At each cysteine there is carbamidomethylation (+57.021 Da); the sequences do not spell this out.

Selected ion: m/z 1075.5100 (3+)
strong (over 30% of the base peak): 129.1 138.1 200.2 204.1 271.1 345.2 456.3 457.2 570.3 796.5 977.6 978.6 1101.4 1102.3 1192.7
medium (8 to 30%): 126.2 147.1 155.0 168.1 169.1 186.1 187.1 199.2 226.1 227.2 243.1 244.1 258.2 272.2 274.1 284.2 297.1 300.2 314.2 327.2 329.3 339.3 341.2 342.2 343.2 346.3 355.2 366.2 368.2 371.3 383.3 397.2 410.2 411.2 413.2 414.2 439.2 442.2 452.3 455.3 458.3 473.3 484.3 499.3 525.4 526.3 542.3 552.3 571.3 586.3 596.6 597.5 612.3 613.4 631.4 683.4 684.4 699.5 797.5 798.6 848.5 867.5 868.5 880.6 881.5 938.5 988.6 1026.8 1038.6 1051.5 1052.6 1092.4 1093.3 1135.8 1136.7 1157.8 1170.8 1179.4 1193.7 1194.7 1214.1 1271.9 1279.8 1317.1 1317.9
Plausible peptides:
1. GAAAADLLSSS(+79.97)PESQHGGTQSPGGGQPLLQPTK, probability 65%
2. GAAAADLLSS(+79.97)SPESQHGGTQSPGGGQPLLQPTK, probability 10%
3. GAAAADLLS(+79.97)SSPESQHGGTQSPGGGQPLLQPTK, probability 10%
4. GAAAADLLSSSPESQHGGTQS(+79.97)PGGGQPLLQPTK, probability 5%
Positional isomers that this scan does not fully resolve.
Protein match: Tyrosine-protein phosphatase non-receptor type 23 (PTPN23, Q9H3S7); Organism: Homo sapiens; Neutral mass: 3223.508 Da
Fragment assignments (best match): y1 (147.1) | y3 (345.2) | y4 (473.3) | y5 (586.3) | y6 (699.5) | y7 (796.5) | y10 (1038.6) | y12 (1192.7) | y13 (1279.8) | y18^2 (880.6) | y22^2 (1101.4) | b2 (129.1) | b3 (200.2) | b4 (271.1) | b5 (342.2) | b7 (570.3) | b8 (683.4) | y3-H2O (327.2) | y4-H2O (455.3) | y4-NH3 (456.3) | b6-H2O (439.2) | b7-H2O (552.3) | a5 (314.2) | a7 (542.3) | b7 iso1 (571.3) | y7 iso1 (797.5) | y12 iso1 (1193.7)

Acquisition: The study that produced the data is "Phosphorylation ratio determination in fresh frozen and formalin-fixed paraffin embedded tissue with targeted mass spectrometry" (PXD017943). Biological source: Homo sapiens. Sample conditions: material: fresh frozen brain tissue; clinical group: normal brain. MS used: Orbitrap Fusion Lumos. The fragment scans are low resolution (about ±0.5 m/z).